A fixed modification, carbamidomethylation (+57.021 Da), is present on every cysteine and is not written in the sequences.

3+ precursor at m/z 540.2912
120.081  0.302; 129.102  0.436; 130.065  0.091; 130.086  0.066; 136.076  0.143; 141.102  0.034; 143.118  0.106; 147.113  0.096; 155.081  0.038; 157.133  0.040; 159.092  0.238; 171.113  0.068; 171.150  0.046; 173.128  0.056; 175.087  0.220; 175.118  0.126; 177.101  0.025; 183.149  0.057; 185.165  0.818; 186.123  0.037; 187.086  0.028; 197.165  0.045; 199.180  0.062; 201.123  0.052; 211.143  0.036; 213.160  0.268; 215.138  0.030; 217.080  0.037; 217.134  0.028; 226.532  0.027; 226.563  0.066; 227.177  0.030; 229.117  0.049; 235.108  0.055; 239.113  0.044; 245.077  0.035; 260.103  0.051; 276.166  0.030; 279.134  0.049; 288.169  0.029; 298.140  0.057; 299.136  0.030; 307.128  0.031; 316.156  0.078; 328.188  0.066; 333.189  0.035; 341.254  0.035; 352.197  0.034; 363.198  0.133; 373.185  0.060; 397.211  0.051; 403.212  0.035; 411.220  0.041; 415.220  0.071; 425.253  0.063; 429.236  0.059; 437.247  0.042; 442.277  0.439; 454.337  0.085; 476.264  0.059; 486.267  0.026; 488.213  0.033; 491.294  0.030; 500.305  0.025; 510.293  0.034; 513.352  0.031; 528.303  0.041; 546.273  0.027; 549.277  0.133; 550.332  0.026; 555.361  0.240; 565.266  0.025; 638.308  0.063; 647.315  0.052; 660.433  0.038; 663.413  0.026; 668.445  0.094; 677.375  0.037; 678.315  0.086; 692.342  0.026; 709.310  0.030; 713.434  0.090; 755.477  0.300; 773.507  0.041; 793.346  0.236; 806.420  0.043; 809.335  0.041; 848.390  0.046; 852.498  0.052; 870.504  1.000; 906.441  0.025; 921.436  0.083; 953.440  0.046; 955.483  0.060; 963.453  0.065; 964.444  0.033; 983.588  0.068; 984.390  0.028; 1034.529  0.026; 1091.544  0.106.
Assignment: KVIIW[Oxidation]GIDEWSTR, probability 0.40
Observed mass: 1617.852 Da
Interpreted peaks: 175.118: y1 +R; 276.166: y2 +T; 363.198: y3 +S; 549.277: y4 +W; 678.315: y5 +E; 793.346: y6 +D; 963.453: y8 +GI; 341.254: b3 +KVI; 454.337: b4 +I; 713.434: b6 +W[Oxidation]G; 211.143: b2-NH3; 159.092: immonium W

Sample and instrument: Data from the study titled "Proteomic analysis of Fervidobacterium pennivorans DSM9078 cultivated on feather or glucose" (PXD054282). The sample derives from Fervidobacterium pennivorans DSM 9078. Sample conditions: strain: DSM 9078; genome: CP003260. Cleavage enzyme: trypsin. The instrument in this experiment was Orbitrap Exploris 480.